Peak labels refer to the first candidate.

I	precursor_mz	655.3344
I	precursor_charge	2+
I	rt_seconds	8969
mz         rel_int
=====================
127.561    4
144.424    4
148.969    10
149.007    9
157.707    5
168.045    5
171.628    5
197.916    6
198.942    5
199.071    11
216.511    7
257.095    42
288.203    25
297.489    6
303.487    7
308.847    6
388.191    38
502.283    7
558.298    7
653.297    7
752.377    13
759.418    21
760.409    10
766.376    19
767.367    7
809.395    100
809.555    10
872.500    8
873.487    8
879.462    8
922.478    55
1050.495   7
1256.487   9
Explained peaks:
288.203  y2 +IR
752.377  y5 +YWD
809.395  y6 +G
922.478  y7 +L
388.191  b3 +(ac)-TMI
558.298  b5 +LG
257.095  b2-H2O
Rank 1: (ac)-TMILGYWDIR (90%)
Mods: acetylation on the N-terminus
Chemical formula: C61H92N14O16S
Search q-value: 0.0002
Observed mass: 1308.654 Da
Order not shown by the fragments: T1-I3, Y6-D8, I9-R10

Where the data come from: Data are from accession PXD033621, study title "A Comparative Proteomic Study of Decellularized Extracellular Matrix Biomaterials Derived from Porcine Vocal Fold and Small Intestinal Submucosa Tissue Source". Organism of origin: Sus scrofa. Sample conditions: material: vocal fold; treatment: decellularized. Digestion of the proteins employed trypsin. Which instrument? Orbitrap Fusion.